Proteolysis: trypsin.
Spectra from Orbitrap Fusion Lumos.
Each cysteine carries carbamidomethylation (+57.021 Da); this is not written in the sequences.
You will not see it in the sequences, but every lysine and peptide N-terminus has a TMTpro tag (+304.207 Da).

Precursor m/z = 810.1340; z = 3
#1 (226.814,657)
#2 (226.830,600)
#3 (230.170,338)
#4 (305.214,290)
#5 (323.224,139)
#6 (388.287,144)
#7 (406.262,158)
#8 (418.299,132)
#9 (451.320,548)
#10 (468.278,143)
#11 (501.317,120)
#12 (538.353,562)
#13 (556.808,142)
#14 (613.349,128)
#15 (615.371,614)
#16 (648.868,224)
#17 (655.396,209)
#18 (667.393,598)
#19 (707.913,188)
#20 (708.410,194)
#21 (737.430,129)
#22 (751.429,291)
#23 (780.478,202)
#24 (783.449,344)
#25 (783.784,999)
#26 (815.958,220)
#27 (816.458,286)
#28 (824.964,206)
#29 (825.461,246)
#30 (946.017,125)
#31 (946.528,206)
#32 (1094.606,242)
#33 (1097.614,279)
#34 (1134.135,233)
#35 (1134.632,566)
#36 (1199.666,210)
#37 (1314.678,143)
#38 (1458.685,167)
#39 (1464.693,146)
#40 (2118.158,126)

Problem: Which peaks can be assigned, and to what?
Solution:
451.320	y1 +K
538.353	y2 +S
667.393	y3 +E
780.478	y4 +I
1199.666	y8
1314.678	y9 +D
406.262	b1 +T
501.317	b3(2+) +YK
615.371	b5(2+) +LD
707.913	b7(2+) +AN
751.429	b8(2+) +S
824.964	b9(2+) +F
946.017	b11(2+) +IE
815.958	b9-H2O(2+)
816.458	b9-NH3(2+)
305.214	tag ion
708.410	b7(2+) M+1
825.461	b9(2+) M+1

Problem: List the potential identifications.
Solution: TYKLDANSFIESK (99%)

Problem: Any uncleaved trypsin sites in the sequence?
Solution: Total missed: 1 (after K3).

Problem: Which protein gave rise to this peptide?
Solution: Putative flavoprotein (Bd1997, Q6MLL1), residues 178 to 190.